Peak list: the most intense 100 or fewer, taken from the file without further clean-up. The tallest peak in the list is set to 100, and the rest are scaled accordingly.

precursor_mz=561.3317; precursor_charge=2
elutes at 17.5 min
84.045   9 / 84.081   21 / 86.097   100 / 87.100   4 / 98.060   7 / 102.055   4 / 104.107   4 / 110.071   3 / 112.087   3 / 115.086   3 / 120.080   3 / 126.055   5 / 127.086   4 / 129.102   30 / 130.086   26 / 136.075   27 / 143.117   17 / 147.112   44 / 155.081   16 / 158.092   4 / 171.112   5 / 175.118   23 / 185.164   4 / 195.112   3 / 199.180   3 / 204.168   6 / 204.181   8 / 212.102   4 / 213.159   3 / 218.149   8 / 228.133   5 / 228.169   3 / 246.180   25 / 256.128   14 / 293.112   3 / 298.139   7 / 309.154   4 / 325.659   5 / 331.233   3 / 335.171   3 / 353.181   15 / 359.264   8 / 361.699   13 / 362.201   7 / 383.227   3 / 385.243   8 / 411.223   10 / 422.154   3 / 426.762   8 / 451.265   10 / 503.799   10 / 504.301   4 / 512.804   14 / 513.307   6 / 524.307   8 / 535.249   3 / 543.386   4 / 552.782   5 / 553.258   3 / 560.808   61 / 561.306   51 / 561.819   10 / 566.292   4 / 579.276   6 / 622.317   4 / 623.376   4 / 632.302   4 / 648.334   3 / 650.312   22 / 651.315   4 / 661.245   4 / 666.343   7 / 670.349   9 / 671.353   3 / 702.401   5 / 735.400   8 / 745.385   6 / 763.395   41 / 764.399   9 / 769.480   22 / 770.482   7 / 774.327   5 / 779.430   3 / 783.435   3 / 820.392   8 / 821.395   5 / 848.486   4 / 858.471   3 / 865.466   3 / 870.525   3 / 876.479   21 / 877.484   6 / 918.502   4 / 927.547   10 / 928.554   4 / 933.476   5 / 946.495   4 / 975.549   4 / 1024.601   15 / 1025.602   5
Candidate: PPGTPEAIIVK
Posterior probability: 99%
Modified residues: none
Formula: C52H88N12O15
Monoisotopic mass: 1120.6492 Da
Error: -0.3 ppm
Matched intensity: 62%
Backbone bonds with an ion: 9 of 10
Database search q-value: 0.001
From protein: Titin (Ttn, A2ASS6)
Position in protein: 25312-25322
Precursor neutral mass: 1120.649 Da
Specificity: one end was not made by the enzyme
Order taken from the database: P5-E6
Annotation: y1 +K at 147.112; y2 +V at 246.180; y3 +I at 359.264; y5 +AI at 543.386; y7 +PE at 769.480; y7^2 at 385.243; y8 +T at 870.525; y9 +G at 927.547; y10 +P at 1024.601; y10^2 at 512.804; b2 +PP at 195.112; b4 +GT at 353.181; b6 +PE at 579.276; b7 +A at 650.312; b8 +I at 763.395; b9 +I at 876.479; b10 +V at 975.549; y1-H2O at 129.102; y1-NH3 at 130.086; y2-H2O at 228.169; y8-H2O^2 at 426.762; y10-H2O^2 at 503.799; b4-H2O at 335.171; b7-H2O at 632.302; b8-H2O at 745.385; b9-H2O at 858.471; a7 at 622.317; a8 at 735.400; a9 at 848.486; int(PG-CO) at 127.086; int(PG) at 155.081; int(IV-CO) at 185.164; int(IV) at 213.159; int(PGT) at 256.128; int(PEA) at 298.139; int(PEAI) at 411.223; int(PEAII) at 524.307; int(PGTPEA) at 553.258; int(PEAIIV) at 623.376; imm. E-H2O at 84.045; imm. K-NH3 at 84.081; imm. L/I at 86.097; imm. E at 102.055; imm. L/I M+1 at 87.100; y10-H2O^2 M+1 at 504.301; y10^2 M+1 at 513.307; b7 M+1 at 651.315; b8 M+1 at 764.399; y7 M+1 at 770.482; b9 M+1 at 877.484; y9 M+1 at 928.554; y10 M+1 at 1025.602

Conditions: Biological source: Mus musculus. The sample: genotype: wild type; treatment: anti-MCCA antibody pull-down. The peptides result from digestion with trypsin. Instrument: Q Exactive; fragmentation: HCD.